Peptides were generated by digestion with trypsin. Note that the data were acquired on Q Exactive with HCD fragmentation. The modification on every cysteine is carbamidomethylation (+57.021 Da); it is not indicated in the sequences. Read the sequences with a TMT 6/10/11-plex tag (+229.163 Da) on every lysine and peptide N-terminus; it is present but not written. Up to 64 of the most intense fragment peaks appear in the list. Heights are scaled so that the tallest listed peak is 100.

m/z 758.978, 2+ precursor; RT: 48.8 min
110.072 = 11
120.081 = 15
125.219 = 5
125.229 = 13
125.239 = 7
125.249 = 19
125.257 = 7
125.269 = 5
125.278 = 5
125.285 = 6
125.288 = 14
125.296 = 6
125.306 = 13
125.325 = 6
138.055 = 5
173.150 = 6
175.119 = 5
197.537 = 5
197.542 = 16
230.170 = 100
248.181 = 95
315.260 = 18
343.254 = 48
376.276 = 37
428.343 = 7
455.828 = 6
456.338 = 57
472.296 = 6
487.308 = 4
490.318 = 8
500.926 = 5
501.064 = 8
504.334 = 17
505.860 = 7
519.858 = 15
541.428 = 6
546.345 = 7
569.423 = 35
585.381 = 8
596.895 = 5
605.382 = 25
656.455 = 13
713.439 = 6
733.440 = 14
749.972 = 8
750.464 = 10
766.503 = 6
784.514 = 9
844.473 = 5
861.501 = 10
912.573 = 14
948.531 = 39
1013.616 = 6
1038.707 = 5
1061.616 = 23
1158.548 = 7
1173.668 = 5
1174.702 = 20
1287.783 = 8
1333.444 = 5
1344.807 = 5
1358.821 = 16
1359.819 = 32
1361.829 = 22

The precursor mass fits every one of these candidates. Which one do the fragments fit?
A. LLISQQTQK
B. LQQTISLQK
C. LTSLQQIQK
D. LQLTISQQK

Option A.

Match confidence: 0.99
Fragment ions: 230.17 cleaved tag | 456.34 b2 | 343.25 b1 | 948.53 y6 | 376.28 y1 | 569.42 b3 | 605.38 y3 | 1061.62 y7 | 1174.70 y8 | 315.26 a1 | 504.33 y2 | 912.57 b6 | 733.44 y4 | 656.46 b4 | 750.46 prec-NH3²⁺ | 861.50 y5 | 784.51 b5 | 749.97 prec-H2O²⁺ | 428.34 a2 | 541.43 a3 | 766.50 b5-H2O | 1013.62 b7 | 844.47 y5-NH3 | 487.31 y2-NH3